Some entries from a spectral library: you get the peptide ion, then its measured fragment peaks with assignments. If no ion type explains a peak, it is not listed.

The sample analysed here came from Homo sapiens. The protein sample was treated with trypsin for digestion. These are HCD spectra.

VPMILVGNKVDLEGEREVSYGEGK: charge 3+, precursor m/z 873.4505
m/z:197.128; y:0.53; id:b2+
m/z:204.133; y:0.48; id:y2+
m/z:328.167; y:0.44; id:b3+
m/z:342.184; y:0.64; id:int(PMI)
m/z:390.195; y:0.14; id:y4+
m/z:399.236; y:0.12; id:int(VGNK)
m/z:413.257; y:0.30; id:a4+
m/z:441.254; y:0.42; id:b4+
m/z:455.267; y:0.47; id:int(PMIL)
m/z:554.336; y:0.41; id:b5+
m/z:640.290; y:0.23; id:y6+
m/z:726.853; y:0.23; id:y13++
m/z:789.408; y:0.14; id:b15-NH3++
m/z:897.944; y:0.11; id:y16++
m/z:974.471; y:0.51; id:y18-H2O++
m/z:983.480; y:0.89; id:y18++
m/z:1024.004; y:0.27; id:y19-H2O++
m/z:1033.011; y:1.00; id:y19++
m/z:1089.554; y:0.67; id:y20++
m/z:1146.087; y:0.24; id:y21++
m/z:1146.595; y:0.43; id:y21++ isotope
m/z:1210.570; y:0.47; id:y11+
m/z:1211.598; y:0.35; id:y22++
m/z:1452.688; y:0.32; id:y13+
m/z:1567.712; y:0.31; id:y14+
m/z:1666.806; y:0.27; id:y15+
How sure: almost certain, 99%